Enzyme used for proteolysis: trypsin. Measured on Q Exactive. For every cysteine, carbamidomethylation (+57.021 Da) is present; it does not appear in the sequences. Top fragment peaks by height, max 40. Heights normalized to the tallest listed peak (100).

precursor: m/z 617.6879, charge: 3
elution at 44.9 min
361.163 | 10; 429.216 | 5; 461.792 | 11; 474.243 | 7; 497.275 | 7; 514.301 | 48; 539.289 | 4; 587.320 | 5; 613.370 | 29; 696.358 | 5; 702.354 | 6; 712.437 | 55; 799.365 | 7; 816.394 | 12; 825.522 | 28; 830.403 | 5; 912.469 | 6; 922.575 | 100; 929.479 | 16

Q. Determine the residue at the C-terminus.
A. Arginine (R).

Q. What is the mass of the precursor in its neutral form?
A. A neutral mass of 1850.042 Da follows from (m/z − 1.00728) × 3.

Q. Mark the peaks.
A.
ion	m/z
y4	514.30
y5 +V	613.37
y6 +V	712.44
y7 +L	825.52
y8 +P	922.58
y8^2	461.79
b4	474.24
b5 +L	587.32
b6 +D	702.35
b7 +N	816.39
b8 +L	929.48
y4-NH3	497.28
b7-NH3	799.37

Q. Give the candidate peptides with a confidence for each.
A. VNM[+15.9949]ILDNLPLVVPIER
Estimated confidence: 99%

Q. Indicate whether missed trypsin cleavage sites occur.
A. Missed sites: 0.

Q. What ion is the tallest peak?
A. Identity of m/z 922.575: y8 - the last 8 residues (PLVVPIER), charge 1+.